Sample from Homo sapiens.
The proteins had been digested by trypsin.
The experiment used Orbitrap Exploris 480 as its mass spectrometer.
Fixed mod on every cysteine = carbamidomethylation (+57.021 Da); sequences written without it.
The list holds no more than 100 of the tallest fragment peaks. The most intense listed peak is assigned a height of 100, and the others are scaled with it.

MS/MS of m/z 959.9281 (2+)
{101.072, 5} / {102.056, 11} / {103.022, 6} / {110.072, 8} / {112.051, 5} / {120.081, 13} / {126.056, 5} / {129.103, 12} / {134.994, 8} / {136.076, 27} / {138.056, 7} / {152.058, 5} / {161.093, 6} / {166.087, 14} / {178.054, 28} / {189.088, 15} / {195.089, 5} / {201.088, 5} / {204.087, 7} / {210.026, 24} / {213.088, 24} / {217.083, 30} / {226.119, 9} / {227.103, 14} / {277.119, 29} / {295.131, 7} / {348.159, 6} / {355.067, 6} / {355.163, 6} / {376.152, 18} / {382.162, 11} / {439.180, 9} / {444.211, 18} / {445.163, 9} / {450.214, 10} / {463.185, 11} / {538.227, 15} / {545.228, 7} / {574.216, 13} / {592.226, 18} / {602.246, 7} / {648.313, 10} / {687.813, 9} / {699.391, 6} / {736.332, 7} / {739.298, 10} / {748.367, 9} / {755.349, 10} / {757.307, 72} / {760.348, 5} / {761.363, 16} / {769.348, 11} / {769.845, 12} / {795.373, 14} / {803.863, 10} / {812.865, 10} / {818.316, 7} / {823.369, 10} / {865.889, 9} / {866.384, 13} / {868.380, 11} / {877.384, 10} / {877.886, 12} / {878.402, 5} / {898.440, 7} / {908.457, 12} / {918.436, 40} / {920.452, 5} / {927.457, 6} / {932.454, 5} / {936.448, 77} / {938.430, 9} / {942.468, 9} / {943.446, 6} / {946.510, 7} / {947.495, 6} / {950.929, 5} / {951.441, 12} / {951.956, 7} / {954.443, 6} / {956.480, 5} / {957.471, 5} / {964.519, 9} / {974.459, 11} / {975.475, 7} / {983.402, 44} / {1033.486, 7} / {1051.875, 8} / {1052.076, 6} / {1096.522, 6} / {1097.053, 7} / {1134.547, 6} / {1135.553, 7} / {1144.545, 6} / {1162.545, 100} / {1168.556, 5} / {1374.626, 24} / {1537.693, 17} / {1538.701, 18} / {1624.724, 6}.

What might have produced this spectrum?
TSPDHPTSLPEPDYSEF
Match confidence: 0.99

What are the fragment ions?
166.087 = y1, 295.131 = y2, 382.162 = y3, 545.228 = y4, 757.307 = y6, 983.402 = y8, 865.889 = y15(2+), 189.088 = b2, 538.227 = b5, 736.332 = b7, 823.369 = b8, 936.448 = b9, 1162.545 = b11, 1374.626 = b13, 687.813 = b13(2+), 1537.693 = b14, 769.348 = b14(2+), 1624.724 = b15, 812.865 = b15(2+), 877.384 = b16(2+), 277.119 = y2-H2O, 739.298 = y6-H2O, 918.436 = b9-H2O, 1144.545 = b11-H2O, 760.348 = b14-H2O(2+), 803.863 = b15-H2O(2+), 868.380 = b16-H2O(2+), 161.093 = a2, 795.373 = a8, 908.457 = a9, 1134.547 = a11, 950.929 = prec-H2O(2+), 213.088 = internal PD, 217.083 = internal SE, 227.103 = internal PE, 376.152 = internal PDY, 463.185 = internal PDYS, 592.226 = internal PDYSE, 602.246 = internal PEPDY, 102.056 = imm(E), 110.072 = imm(H), 120.081 = imm(F), 136.076 = imm(Y), 769.845 = b14(2+) iso1, 866.384 = y15(2+) iso1, 877.886 = b16(2+) iso1, 1135.553 = a11 iso1, 1538.701 = b14 iso1

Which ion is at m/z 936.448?
The peak at m/z 936.448 belongs to b9, i.e. the first 9 residues (TSPDHPTSL), charge 1+.

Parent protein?
Transmembrane channel-like protein 5 (TMC5, Q6UXY8), residues 97 to 113.

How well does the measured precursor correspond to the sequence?
Referenced to the computed m/z of 959.9207, the error is +7.7 ppm.

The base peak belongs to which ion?
The peak at m/z 1162.545 is b11: the first 11 residues (TSPDHPTSLPE), charge 1+.